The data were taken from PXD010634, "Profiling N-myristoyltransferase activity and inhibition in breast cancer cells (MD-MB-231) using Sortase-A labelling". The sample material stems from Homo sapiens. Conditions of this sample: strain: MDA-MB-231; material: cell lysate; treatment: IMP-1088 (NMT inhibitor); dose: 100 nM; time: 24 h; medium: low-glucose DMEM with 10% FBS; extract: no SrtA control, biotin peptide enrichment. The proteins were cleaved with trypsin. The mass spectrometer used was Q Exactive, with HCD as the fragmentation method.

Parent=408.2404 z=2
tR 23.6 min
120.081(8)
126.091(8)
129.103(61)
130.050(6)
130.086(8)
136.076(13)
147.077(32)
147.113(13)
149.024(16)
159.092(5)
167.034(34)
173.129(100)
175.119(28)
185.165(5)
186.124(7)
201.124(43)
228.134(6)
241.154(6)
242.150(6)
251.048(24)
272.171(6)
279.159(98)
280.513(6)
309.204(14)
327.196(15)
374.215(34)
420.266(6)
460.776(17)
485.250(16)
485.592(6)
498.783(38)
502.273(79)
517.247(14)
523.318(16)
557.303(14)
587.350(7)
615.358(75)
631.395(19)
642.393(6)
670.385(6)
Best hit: SILQQAR 90%
Elemental formula: C34H62N12O11; Precursor error: +0.2 ppm; Explained intensity: 41%; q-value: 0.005; Protein's organism: Homo sapiens; Observed mass: 814.466 Da
Marked peaks: 173.129: a2; 175.119: y1; 201.124: b2; 242.150: internal-LQ; 374.215: y3; 485.250: y4-17; 502.273: y4; 615.358: y5